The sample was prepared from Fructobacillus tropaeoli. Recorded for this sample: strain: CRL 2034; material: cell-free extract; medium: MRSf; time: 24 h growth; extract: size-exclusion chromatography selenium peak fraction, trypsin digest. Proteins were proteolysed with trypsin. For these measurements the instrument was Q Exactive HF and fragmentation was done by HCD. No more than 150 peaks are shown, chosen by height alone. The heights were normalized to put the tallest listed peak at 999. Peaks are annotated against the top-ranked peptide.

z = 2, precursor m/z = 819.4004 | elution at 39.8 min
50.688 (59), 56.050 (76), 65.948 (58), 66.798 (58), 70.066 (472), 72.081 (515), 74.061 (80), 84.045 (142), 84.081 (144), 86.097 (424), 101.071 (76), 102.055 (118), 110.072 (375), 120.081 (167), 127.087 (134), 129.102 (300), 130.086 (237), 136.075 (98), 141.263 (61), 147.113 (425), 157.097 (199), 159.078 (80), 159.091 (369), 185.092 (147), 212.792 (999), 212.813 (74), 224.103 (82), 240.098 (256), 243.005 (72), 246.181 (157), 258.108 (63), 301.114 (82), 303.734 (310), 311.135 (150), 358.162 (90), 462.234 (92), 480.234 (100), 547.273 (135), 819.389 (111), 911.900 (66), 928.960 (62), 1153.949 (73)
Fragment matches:
147.113: y1 +K
246.181: y2 +V
547.273: y5 +GDE
185.092: b2 +SP
129.102: y1-H2O
130.086: y1-NH3
157.097: a2
301.114: internal-QGD
70.066: imm P
72.081: imm V
84.045: imm E-H2O
84.081: imm K-NH3
86.097: imm L/I
101.071: imm Q
102.055: imm E
110.072: imm H
159.091: imm W
Rank 1: SPWHNELVQGDEVK, probability 90%
Modifications: none
Formula: C72H108N20O24
Error: +1.0 ppm
Bond coverage: 4 of 13
Protein match: Glucose-6-phosphate isomerase (pgi, A0ABM9N0D9)
Position in protein: 97-110
Taxon: Fructobacillus tropaeoli
Measured neutral mass: 1636.786 Da
Order taken from the database: S1-P2, W3-Q9, G10-E12